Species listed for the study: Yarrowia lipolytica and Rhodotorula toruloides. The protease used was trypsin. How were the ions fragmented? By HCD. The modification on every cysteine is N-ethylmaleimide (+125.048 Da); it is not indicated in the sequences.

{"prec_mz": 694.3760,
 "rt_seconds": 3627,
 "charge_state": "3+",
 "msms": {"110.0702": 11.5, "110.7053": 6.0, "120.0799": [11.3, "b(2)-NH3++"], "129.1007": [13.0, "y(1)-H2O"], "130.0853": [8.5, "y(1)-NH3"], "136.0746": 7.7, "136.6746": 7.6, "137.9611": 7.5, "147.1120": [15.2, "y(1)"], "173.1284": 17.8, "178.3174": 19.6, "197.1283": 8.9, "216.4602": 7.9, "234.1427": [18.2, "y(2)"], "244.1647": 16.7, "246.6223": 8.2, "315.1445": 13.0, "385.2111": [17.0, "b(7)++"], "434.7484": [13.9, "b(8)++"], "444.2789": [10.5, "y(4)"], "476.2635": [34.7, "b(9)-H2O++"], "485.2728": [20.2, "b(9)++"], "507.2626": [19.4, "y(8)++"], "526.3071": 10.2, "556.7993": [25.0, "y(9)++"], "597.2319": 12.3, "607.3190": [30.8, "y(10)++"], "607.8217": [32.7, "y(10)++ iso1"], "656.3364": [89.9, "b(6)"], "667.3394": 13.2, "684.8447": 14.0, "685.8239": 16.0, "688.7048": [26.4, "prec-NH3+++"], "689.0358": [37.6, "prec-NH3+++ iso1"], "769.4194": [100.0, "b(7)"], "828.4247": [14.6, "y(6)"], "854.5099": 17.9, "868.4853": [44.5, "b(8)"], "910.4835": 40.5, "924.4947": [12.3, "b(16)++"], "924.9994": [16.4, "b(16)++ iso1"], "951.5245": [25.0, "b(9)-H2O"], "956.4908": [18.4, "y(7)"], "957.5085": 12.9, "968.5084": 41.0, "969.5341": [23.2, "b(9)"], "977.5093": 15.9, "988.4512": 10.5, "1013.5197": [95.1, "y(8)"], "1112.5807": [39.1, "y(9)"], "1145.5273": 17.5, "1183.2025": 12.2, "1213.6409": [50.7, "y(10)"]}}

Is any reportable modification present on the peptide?
No modification to report.

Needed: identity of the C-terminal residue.
That is lysine (K).

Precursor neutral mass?
2080.106 Da, obtained as 3 × (m/z − 1.00728).

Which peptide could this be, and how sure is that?
RVEVGDIVTVGQCRPLSK (99%)

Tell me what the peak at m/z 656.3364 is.
That peak, m/z 656.3364, is b(6): the first 6 residues (RVEVGD), charge 1+.

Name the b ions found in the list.
b6, b7, b8, b9 and b16.

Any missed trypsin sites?
1, after R1.

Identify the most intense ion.
The peak at m/z 769.4194 comes from b(7), that is, the first 7 residues (RVEVGDI), charge 1+.